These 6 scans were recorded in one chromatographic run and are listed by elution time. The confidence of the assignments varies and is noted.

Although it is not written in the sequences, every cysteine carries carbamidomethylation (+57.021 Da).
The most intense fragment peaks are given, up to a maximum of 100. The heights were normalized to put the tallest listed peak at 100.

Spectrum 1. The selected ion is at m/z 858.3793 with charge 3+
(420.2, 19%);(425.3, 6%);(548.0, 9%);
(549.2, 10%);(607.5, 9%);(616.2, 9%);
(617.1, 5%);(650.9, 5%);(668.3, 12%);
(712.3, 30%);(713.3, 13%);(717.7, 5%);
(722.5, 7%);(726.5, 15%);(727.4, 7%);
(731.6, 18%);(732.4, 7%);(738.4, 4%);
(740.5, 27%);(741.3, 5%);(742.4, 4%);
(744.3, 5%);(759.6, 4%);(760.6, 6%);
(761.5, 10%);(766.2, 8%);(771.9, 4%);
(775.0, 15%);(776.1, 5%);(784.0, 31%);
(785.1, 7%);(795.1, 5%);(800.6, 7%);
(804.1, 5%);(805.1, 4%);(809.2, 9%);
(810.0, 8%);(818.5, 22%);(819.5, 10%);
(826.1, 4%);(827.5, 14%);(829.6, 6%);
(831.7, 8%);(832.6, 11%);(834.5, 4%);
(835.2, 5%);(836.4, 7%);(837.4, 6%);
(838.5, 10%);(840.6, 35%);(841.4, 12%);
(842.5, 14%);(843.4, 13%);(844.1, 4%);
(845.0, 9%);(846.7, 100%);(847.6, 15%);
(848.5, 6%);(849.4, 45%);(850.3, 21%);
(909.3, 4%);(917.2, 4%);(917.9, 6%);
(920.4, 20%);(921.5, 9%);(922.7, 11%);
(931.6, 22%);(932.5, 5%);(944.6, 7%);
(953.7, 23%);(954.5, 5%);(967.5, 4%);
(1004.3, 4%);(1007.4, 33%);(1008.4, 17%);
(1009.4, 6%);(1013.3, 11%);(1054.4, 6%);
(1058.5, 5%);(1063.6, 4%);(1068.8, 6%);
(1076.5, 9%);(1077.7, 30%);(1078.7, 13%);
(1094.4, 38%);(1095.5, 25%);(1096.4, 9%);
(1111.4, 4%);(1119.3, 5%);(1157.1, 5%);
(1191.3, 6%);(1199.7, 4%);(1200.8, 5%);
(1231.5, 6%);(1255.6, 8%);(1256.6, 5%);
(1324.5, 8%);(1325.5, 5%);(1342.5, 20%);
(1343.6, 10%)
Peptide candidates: {"SSSSYRPTTSGSGSHSSAHYETGSR": 0.99}
Calculated monoisotopic mass: 2572.1174 Da
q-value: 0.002
Source protein: QKR58E-1 (qkr58E-1, O44435)
Residues the ladder does not order: S1-R6, P7-T9, S12-G13, T22-R25
Marked peaks: 420.2 y(4), 548.0 y(10) 2+, 549.2 y(5), 616.2 y(11) 2+, 668.3 b(6), 712.3 y(6), 713.3 y(6) isotope, 740.5 b(15) 2+, 775.0 b(16)-H2O 2+, 784.0 b(16) 2+, 818.5 b(17)-H2O 2+, 827.5 b(17) 2+, 849.4 y(7), 850.3 y(7) isotope, 920.4 y(8), 921.5 y(8) isotope, 931.6 b(19) 2+, 953.7 y(19) 2+, 967.5 b(9), 1007.4 y(9), 1008.4 y(9) isotope, 1054.4 b(10), 1077.7 b(21) 2+, 1094.4 y(10), 1095.5 y(10) isotope, 1111.4 b(11), 1231.5 y(11), 1255.6 b(13), 1256.6 b(13) isotope, 1342.5 b(14), 1343.6 b(14) isotope

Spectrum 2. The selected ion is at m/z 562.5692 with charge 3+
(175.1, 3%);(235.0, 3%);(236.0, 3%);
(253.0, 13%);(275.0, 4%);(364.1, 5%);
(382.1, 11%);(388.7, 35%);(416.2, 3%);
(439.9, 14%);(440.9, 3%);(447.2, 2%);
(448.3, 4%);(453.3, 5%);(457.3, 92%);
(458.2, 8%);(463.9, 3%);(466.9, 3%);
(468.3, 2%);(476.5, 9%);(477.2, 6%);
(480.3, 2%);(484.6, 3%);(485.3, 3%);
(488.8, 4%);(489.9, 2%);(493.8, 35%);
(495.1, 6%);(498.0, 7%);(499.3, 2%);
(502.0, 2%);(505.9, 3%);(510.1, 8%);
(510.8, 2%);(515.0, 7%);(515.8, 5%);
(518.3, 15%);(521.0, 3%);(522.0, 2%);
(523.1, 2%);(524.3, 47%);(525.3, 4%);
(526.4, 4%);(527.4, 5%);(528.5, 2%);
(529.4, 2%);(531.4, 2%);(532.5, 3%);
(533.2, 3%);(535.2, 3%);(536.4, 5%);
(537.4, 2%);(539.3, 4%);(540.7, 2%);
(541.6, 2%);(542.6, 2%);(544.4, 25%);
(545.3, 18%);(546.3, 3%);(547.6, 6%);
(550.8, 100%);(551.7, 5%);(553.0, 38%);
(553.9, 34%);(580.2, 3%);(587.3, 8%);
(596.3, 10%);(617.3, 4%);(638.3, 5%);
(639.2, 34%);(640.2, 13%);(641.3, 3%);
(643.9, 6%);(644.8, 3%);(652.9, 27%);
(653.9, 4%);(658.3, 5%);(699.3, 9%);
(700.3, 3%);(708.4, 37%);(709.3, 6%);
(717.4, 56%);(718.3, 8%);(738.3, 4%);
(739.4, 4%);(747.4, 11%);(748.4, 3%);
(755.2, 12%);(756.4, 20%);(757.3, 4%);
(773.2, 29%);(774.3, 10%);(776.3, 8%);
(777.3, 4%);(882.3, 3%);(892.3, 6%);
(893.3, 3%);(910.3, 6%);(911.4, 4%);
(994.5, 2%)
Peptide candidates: {"DHELYDHHGEYDR": 0.99}
Calculated monoisotopic mass: 1684.6866 Da
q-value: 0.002
Source protein: QKR58E-1 (qkr58E-1, O44435)
Residues the ladder does not order: D1-H2, Y11-D12
Marked peaks: 175.1 y(1), 253.0 b(2), 382.1 b(3), 388.7 y(6) 2+, 453.3 y(3), 457.3 y(7) 2+, 495.1 b(4), 524.3 b(8) 2+ or y(12) 3+, 553.0 b(9) 2+, 596.3 y(9) 2+, 639.2 y(5), 652.9 y(10) 2+, 658.3 b(5), 708.4 y(11)-H2O 2+, 717.4 y(11) 2+, 747.4 b(12)-H2O 2+, 755.2 b(6)-H2O, 756.4 b(12) 2+, 773.2 b(6), 774.3 b(6) isotope, 776.3 y(6), 777.3 y(6) isotope, 910.3 b(7), 911.4 b(7) isotope

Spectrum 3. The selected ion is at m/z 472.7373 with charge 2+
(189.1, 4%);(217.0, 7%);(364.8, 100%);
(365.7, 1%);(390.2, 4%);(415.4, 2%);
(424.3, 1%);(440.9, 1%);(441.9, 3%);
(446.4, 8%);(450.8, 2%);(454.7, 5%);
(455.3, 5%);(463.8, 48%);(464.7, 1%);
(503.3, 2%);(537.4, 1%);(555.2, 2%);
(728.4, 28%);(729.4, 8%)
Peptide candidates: {"DTPQLNEK": 0.98}
Calculated monoisotopic mass: 943.4611 Da
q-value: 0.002
Source protein: QKR58E-1 (qkr58E-1, O44435)
Residues the ladder does not order: P3-Q4, N6-K8
Marked peaks: 189.1 a(2), 217.0 b(2), 364.8 y(6) 2+, 390.2 y(3), 415.4 y(7) 2+, 463.8 precursor-H2O 2+, 503.3 y(4), 555.2 b(5), 728.4 y(6), 729.4 y(6) isotope

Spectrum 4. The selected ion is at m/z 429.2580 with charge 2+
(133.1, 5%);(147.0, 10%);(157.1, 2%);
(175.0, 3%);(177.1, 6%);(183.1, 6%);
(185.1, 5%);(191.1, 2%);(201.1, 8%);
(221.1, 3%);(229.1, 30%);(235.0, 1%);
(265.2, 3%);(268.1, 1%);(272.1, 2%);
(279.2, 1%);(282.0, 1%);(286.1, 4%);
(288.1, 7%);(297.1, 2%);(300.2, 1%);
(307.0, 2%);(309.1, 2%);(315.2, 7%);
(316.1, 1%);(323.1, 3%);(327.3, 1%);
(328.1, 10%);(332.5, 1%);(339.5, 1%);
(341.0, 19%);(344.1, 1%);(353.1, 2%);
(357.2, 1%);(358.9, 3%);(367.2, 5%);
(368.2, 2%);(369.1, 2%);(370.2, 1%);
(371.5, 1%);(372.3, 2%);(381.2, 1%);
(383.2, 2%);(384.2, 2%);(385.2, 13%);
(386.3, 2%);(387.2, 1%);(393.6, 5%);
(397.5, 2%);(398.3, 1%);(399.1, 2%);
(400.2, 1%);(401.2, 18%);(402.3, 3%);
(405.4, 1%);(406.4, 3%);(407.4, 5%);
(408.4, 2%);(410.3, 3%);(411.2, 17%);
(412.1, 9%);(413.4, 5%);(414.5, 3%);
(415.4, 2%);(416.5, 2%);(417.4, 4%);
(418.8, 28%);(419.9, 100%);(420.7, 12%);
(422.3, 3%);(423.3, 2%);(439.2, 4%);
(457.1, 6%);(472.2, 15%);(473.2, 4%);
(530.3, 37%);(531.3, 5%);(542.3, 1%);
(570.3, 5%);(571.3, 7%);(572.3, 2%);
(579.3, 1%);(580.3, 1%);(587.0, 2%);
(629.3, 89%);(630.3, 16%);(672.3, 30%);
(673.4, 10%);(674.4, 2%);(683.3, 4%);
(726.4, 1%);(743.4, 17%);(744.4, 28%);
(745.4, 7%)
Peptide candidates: {"IDVELLR": 0.99}
Calculated monoisotopic mass: 856.5018 Da
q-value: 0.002
Source protein: LD39136p (Dmel\CG18011, Q7K1V0)
Residues the ladder does not order: none
Marked peaks: 175.0 y(1), 201.1 a(2), 229.1 b(2), 288.1 y(2), 315.2 y(5) 2+, 328.1 b(3), 383.2 y(3)-H2O, 401.2 y(3), 402.3 y(3) isotope, 419.9 precursor-H2O 2+, 439.2 b(4)-H2O, 457.1 b(4), 530.3 y(4), 531.3 y(4) isotope, 570.3 b(5), 629.3 y(5), 630.3 y(5) isotope, 683.3 b(6), 744.4 y(6), 745.4 y(6) isotope

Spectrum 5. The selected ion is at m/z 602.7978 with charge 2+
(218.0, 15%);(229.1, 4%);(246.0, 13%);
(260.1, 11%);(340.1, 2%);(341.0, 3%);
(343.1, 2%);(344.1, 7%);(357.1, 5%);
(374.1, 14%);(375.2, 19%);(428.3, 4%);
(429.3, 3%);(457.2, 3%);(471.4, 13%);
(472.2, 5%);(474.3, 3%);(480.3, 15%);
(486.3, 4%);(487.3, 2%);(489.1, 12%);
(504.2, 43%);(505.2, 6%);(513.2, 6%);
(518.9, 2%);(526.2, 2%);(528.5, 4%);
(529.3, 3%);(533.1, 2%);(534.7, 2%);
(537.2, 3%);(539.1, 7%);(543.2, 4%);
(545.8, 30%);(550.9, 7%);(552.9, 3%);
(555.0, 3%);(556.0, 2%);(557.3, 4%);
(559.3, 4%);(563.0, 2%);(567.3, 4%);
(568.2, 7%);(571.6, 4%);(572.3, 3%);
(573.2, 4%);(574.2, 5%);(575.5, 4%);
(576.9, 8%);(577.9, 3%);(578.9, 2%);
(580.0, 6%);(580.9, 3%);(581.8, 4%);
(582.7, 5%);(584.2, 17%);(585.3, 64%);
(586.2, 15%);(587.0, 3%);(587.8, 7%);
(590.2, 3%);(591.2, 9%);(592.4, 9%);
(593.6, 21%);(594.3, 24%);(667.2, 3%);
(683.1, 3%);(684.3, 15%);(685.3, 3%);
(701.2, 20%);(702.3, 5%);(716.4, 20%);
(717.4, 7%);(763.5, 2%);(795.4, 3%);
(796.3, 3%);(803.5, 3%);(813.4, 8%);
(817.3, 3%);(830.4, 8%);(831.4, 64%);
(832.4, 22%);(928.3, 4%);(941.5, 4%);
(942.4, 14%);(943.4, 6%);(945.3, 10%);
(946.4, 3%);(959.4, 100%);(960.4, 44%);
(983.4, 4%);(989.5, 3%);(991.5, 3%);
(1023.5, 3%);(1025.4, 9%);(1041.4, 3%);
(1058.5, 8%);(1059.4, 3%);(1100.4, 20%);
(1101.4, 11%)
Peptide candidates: {"NMQDLVEDLK": 0.95}
Calculated monoisotopic mass: 1203.5805 Da
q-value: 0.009
Source protein: Keratin, type II cytoskeletal 6B (KRT6B, P04259)
Residues the ladder does not order: L5-V6
Marked peaks: 218.0 a(2), 229.1 b(2)-NH3, 246.0 b(2), 260.1 y(2), 374.1 b(3), 375.2 y(3), 480.3 y(8) 2+, 489.1 b(4), 504.2 y(4), 505.2 y(4) isotope, 545.8 y(9) 2+, 584.2 b(5)-H2O, 593.6 precursor-H2O 2+, 684.3 b(6)-NH3, 685.3 b(6)-NH3 isotope, 701.2 b(6), 702.3 b(6) isotope, 716.4 y(6), 717.4 y(6) isotope, 813.4 y(7)-H2O, 830.4 b(7), 831.4 y(7), 832.4 y(7) isotope, 928.3 b(8)-NH3, 941.5 y(8)-H2O, 942.4 y(8)-NH3, 943.4 y(8)-NH3 isotope, 945.3 b(8), 946.4 b(8) isotope, 959.4 y(8), 960.4 y(8) isotope, 1041.4 b(9)-NH3, 1058.5 b(9), 1059.4 b(9) isotope

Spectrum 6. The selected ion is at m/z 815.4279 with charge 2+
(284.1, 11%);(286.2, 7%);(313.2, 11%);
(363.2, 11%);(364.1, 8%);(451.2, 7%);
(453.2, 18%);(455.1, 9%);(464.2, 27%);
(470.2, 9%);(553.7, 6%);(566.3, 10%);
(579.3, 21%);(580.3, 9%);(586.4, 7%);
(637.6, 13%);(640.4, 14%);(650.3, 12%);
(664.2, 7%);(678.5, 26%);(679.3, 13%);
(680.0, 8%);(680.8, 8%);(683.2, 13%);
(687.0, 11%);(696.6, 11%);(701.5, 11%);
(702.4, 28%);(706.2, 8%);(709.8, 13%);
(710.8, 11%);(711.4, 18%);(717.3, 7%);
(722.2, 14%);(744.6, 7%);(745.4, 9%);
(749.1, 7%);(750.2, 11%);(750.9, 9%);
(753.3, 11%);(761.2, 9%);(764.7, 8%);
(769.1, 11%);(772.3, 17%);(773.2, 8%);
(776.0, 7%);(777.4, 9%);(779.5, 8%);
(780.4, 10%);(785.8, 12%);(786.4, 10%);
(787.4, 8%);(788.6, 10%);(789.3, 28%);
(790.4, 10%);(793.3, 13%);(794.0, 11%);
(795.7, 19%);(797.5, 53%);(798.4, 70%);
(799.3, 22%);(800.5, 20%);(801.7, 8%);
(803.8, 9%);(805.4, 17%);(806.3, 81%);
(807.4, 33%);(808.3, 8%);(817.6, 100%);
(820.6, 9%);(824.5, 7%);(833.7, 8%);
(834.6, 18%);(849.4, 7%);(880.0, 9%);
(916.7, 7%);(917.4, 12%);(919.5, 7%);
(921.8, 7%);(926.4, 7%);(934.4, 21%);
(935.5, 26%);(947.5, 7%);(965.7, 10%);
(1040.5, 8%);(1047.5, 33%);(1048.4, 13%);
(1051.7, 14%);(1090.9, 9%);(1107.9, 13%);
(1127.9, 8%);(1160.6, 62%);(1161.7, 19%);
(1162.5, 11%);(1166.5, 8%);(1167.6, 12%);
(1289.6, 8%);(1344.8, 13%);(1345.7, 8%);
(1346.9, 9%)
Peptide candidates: no reliable match

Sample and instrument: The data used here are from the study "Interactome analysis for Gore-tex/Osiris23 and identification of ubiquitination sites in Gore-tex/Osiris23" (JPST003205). Sample from Drosophila melanogaster. Conditions of this sample: strain: Schneider 2 (S2) cells; material: cultured cells; medium: Sf-900II serum-free medium. Enzyme used for proteolysis: trypsin. Fragments were measured at unit resolution, so match them within 0.5 m/z.